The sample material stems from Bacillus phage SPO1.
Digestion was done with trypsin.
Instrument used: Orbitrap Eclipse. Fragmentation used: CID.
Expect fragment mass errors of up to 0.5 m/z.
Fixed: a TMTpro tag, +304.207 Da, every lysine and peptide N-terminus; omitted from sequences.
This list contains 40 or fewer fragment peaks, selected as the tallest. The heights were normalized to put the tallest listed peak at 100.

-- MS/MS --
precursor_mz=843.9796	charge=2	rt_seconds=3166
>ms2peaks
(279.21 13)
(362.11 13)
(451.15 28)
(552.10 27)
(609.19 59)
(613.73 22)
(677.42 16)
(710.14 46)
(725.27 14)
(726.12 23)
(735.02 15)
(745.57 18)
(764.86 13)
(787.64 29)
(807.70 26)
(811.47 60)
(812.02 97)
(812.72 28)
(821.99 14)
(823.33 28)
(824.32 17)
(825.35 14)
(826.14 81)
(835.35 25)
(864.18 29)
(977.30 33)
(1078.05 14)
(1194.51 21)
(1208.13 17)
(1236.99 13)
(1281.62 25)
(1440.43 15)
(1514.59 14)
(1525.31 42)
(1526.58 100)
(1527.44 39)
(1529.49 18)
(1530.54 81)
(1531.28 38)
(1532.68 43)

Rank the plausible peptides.
TSNGAEITGTK
Reliability: near certain, 99%

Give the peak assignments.
451.15 [y1], 552.10 [y2], 609.19 [y3], 710.14 [y4], 823.33 [y5], 824.32 [y5 isotope], 864.18 [b6], 977.30 [b7], 1194.51 [y9], 1281.62 [y10]

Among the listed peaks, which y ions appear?
y1, y2, y3, y4, y5, y9 and y10.

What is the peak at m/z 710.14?
m/z 710.14 represents y4, namely the last 4 residues (TGTK), charge 1+.

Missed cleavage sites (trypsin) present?
None present.

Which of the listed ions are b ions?
b6 and b7.